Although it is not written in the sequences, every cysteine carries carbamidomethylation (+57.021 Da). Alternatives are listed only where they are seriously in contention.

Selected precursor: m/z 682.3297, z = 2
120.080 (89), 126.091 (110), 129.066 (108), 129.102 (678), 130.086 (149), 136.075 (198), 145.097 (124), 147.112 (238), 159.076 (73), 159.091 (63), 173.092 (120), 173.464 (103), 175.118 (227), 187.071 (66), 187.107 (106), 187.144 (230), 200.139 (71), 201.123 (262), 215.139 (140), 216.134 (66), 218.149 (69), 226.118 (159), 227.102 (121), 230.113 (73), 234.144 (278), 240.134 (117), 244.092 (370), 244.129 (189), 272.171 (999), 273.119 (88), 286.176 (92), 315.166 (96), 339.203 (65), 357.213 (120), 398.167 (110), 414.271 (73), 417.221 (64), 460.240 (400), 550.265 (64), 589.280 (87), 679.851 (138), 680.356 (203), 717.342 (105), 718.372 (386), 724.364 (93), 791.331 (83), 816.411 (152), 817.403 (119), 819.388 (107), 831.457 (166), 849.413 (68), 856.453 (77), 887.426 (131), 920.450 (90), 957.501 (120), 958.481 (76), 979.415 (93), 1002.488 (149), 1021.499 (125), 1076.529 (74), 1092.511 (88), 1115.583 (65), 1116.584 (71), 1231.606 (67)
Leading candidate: GAN(deam)VTAEGINAAM(ox)K - 0.85; else something unlisted - 0.15
Formula: C55H94N16O22S; Mass error: -0.1 ppm; Cleavages seen: 7 of 13; Neutral mass: 1362.645 Da
Ions assigned:
120.080 89 none
126.091 110 none
129.066 108 b2
129.102 678 y1-H2O
130.086 149 y1-NH3
136.075 198 none
145.097 124 none
147.112 238 y1
159.076 73 none
159.091 63 none
173.092 120 none
173.464 103 none
175.118 227 none
187.071 66 none
187.107 106 none
187.144 230 none
200.139 71 none
201.123 262 none
215.139 140 none
216.134 66 none
218.149 69 none
226.118 159 none
227.102 121 none
230.113 73 none
234.144 278 none
240.134 117 none
244.092 370 b3
244.129 189 none
272.171 999 none
273.119 88 none
286.176 92 none
315.166 96 none
339.203 65 none
357.213 120 none
398.167 110 none
414.271 73 none
417.221 64 none
460.240 400 none
550.265 64 y5
589.280 87 none
679.851 138 none
680.356 203 none
717.342 105 none
718.372 386 none
724.364 93 none
791.331 83 none
816.411 152 none
817.403 119 none
819.388 107 none
831.457 166 none
849.413 68 y8
856.453 77 y9-CH4SO
887.426 131 none
920.450 90 y9
957.501 120 y10-CH4SO
958.481 76 none
979.415 93 none
1002.488 149 none
1021.499 125 y10
1076.529 74 none
1092.511 88 none
1115.583 65 none
1116.584 71 none
1231.606 67 none

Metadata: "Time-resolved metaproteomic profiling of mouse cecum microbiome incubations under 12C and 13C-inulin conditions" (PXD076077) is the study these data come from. Cecal microbial cells incubated anaerobically at 37 °C in 10-fold diluted Gifu medium with 4 g/l inulin or U-13C-inulin; proteins trypsin-digested; label-free DDA LC-MS/MS on Orbitrap Fusion. Protein cleavage by trypsin. Instrument: Orbitrap Fusion; fragmentation: HCD.